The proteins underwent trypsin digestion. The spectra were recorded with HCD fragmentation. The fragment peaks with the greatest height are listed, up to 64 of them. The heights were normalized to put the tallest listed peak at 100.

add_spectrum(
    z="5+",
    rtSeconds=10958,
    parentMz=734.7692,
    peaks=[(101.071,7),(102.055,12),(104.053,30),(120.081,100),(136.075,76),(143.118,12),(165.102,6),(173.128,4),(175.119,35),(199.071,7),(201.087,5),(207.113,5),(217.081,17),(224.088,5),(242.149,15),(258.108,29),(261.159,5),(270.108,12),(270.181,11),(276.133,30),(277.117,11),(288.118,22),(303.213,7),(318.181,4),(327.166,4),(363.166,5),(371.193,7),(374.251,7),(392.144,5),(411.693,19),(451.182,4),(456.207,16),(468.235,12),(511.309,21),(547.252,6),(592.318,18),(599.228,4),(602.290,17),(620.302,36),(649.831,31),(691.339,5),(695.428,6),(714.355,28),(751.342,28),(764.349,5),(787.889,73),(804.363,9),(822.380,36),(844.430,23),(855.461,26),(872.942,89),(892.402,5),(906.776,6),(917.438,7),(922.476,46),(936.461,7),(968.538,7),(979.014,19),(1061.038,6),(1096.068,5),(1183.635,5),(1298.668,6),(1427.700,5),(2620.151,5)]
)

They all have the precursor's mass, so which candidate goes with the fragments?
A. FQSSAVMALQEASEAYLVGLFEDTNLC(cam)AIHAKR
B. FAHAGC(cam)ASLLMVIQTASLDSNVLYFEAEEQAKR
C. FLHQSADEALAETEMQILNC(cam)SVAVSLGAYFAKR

The answer is A. b and y ions matched: 24 for A, 4 for B and 4 for C.

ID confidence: 0.99
Identified fragments: 101.071 is Q immonium; 102.055 is E immonium; 104.053 is M immonium; 120.081 is F immonium; 136.075 is Y immonium; 175.119 is y1; 199.071 is internal SE-H2O; 201.087 is internal EA; 217.081 is internal SE; 242.149 is internal LQ; 258.108 is internal QE; 261.159 is internal LF; 270.108 is internal EAS-H2O; 270.181 is internal LVG; 276.133 is b2; 277.117 is internal FE; 288.118 is internal EAS; 303.213 is y2; 318.181 is internal GLF; 363.166 is b3; 371.193 is internal LQE; 374.251 is y3; 392.144 is internal FED; 451.182 is internal SEAY; 511.309 is y4; 592.318 is y10++; 602.290 is b6-H2O; 620.302 is b6; 649.831 is y11++; 695.428 is y6; 714.355 is y12++; 751.342 is b7; 787.889 is y13++; 804.363 is b8-H2O; 822.380 is b8; 844.430 is y14++; 855.461 is y7; 872.942 is y15++; 922.476 is y16++; 968.538 is y8; 979.014 is y17++; 1096.068 is y19++; 1183.635 is y10; 1298.668 is y11; 1427.700 is y12